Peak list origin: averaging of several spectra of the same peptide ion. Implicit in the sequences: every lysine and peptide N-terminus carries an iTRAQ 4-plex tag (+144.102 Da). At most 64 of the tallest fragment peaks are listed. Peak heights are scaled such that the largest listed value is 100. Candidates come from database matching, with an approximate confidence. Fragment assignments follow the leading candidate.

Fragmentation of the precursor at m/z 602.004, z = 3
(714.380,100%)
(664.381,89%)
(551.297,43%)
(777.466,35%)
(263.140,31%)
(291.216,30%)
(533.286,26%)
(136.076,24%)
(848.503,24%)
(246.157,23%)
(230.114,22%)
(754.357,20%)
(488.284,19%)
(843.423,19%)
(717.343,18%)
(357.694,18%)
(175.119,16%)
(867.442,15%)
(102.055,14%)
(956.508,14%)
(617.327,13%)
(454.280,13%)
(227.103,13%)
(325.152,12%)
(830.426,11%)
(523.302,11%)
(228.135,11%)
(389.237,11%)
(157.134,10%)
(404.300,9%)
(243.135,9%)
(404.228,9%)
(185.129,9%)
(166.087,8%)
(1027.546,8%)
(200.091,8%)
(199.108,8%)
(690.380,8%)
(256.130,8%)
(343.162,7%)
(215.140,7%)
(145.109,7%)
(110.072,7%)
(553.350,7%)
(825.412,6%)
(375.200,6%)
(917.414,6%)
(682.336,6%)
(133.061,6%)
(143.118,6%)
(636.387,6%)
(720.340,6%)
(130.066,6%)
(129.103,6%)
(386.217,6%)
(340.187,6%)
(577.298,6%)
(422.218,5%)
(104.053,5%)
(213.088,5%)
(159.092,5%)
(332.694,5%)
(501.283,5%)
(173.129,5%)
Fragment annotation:
175.119: y1 +R
246.157: y2 +A
375.200: y3 +E
488.284: y4 +L
617.327: y5 +E
714.380: y6 +P
357.694: y6^2
843.423: y7 +E
422.218: y7^2
956.508: y8 +L
1027.546: y9 +A
404.228: b3 +ATS
551.297: b4 +F
664.381: b5 +L
777.466: b6 +L
848.503: b7 +A
825.412: y7-18
386.217: b3-18
533.286: b4-18
523.302: a4
636.387: a5
157.134: LA-28 internal
185.129: LA internal
199.108: EP-28 internal
215.140: LE-28 internal
227.103: EP internal
243.135: LE internal
340.187: LEP internal
102.055: imm E
145.109: tag ion
Candidate peptides:
- ATSFLLALEPELEAR	near certain
PTMs: only the fixed ones; Elemental formula: C79[13C]3H134N19[15N]O25; Explained intensity: 62%; Bonds covered: 12 of 14

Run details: The sample derives from Plasmodium falciparum. MS2 fragmentation method: HCD.